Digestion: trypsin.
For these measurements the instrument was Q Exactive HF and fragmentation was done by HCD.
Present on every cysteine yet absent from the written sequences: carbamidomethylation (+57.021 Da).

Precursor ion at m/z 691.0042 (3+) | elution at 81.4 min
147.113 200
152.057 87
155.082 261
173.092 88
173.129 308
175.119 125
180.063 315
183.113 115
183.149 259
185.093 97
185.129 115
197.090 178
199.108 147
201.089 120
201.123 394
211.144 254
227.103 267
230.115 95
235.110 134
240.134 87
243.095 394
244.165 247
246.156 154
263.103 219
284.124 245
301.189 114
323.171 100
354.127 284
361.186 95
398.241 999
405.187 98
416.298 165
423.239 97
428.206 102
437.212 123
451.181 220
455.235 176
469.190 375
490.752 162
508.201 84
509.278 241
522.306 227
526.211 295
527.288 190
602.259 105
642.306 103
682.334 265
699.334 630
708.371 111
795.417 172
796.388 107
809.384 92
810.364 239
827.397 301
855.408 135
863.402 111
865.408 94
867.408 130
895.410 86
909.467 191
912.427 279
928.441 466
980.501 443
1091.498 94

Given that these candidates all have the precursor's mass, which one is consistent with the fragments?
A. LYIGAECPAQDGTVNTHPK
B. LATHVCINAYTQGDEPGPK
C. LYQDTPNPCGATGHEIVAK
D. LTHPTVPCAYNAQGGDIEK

Answer: B (LATHVCINAYTQGDEPGPK). Count of matched b and y ions: 2 for A, 19 for B, 1 for C and 1 for D.

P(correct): 0.99
Ions assigned: 147.113 = y1+, 155.082 = internal PG, 173.092 = internal AT, 185.129 = b2+, 199.108 = internal EP-CO, 227.103 = internal EP, 230.115 = internal TQ, 235.110 = internal AY, 244.165 = y2+, 284.124 = internal EPG, 301.189 = y3+, 398.241 = y4+, 405.187 = y8-H2O++, 423.239 = b4+, 455.235 = b8++, 490.752 = b9++, 509.278 = y5-H2O+, 522.306 = b5+, 527.288 = y5+, 642.306 = y6+, 682.334 = b6+, 699.334 = y7+, 795.417 = b7+, 809.384 = y8-H2O+, 810.364 = y8-NH3+, 827.397 = y8+, 909.467 = b8+, 928.441 = y9+, 980.501 = b9+, 1091.498 = y10+